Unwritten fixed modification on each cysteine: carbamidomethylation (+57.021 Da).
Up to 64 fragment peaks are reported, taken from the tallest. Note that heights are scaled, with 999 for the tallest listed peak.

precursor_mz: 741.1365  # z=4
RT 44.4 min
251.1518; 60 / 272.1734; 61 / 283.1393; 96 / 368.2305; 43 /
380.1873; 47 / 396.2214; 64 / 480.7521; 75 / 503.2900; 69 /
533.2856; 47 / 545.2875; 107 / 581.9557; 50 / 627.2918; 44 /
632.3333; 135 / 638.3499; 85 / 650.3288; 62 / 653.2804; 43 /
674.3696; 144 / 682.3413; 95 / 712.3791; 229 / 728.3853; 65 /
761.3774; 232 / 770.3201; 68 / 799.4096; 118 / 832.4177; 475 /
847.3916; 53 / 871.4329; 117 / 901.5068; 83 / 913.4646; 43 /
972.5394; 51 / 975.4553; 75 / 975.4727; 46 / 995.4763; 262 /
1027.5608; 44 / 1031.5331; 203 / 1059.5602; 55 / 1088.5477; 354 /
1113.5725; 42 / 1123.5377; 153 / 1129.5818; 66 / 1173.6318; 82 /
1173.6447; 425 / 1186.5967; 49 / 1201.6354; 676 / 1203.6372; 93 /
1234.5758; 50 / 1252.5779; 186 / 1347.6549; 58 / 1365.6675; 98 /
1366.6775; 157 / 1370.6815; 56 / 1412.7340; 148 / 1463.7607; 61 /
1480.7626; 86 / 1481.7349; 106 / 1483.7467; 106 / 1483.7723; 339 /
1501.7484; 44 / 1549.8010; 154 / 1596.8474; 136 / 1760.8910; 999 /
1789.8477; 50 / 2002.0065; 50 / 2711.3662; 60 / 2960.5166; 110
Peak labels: 503.2900 -> y4 | 632.3333 -> y5 +E | 761.3774 -> y6 +E | 832.4177 -> y7 +A | 995.4763 -> y8 +Y | 1123.5377 -> y9 +Q | 1252.5779 -> y10 +E | 1365.6675 -> y11 +L | 1549.8010 -> y13 +AI | 1760.8910 -> y15 +PN | 2002.0065 -> y18 +AGI | 2711.3662 -> y24 | 251.1518 -> b2 +HI | 847.3916 -> b7 | 283.1393 -> b7^3 | 480.7521 -> b8^2 +L | 1031.5331 -> b9 +A | 1088.5477 -> b10 +G | 1201.6354 -> b11 +I | 1412.7340 -> b13 +PN | 1483.7723 -> b14 +A | 1596.8474 -> b15 +I | 1234.5758 -> y10-H2O | 1347.6549 -> y11-H2O | 1173.6318 -> a11 | 396.2214 -> internal IPNA | 638.3499 -> internal PNAILE | 1366.6775 -> y11 isotope
Proposed peptide: HITHKDDLAGIPNAILEQYAEEAKER (confidence 99%)
PTMs: none | Calculated mass: 2960.4992 Da | Precursor error: +6.0 ppm | Cleavages seen: 16 of 25 | From protein: oligopeptidase A (D1632_06340, A0A3M7LB48) | Location: 183-208 | Organism: Chryseobacterium nematophagum | Order taken from the database: H1-I2, T3-D7, P12-N13, A23-R26

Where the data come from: Sample organism: Chryseobacterium nematophagum. Sample details: material: culture supernatant (secreted proteins); genotype: wild type; time: overnight culture; extract: TCA precipitation. The protease here was trypsin. Data acquired on timsTOF HT.